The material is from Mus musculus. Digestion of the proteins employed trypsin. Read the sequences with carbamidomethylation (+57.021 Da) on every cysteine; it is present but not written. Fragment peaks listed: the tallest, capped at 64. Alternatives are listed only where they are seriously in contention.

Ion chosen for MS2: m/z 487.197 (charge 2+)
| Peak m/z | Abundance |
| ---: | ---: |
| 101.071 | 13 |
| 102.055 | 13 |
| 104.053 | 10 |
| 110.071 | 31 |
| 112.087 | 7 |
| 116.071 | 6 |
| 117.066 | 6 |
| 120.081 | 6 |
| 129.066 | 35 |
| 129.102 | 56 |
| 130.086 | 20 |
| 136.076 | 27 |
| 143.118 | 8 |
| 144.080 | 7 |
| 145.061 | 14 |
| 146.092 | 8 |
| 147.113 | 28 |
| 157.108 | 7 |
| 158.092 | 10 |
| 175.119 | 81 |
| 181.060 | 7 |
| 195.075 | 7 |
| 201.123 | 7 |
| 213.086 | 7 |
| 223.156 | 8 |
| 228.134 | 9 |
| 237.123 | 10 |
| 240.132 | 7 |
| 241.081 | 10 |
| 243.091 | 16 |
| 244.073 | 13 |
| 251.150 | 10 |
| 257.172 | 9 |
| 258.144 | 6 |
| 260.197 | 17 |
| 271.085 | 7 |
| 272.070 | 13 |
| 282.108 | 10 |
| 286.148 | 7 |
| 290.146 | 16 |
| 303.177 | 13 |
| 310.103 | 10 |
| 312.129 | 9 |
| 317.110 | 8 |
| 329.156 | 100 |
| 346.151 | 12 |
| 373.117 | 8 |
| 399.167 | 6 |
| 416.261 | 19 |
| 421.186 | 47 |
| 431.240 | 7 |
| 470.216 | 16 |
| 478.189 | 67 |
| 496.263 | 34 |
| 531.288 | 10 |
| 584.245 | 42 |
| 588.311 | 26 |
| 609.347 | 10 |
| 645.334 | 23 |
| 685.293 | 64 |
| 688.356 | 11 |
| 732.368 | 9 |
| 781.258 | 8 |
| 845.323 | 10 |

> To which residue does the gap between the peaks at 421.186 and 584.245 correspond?
The gap equals 163.059 and corresponds to tyrosine (Y), which has a residue mass of 163.063.

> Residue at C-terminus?
That is arginine (R).

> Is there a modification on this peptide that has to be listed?
None to report.

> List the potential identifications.
QCTYMDR
Assignment confidence: 99%

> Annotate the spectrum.
y1 = 175.119 | precursor-18^2+ = 478.189 | y5 = 685.293 | y3 = 421.186 | y4 = 584.245 | imm. Y = 136.076 | y2 = 290.146 | a1 = 101.071 | b2-17 = 272.070 | y6 = 845.323 | imm. M = 104.053 | y1-17 = 158.092 | b3-17 = 373.117 | b6-18 = 781.258 | y1-18 = 157.108 | b2-18 = 271.085 | imm. R-17 = 112.087

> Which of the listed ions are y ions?
y1, y2, y3, y4, y5 and y6.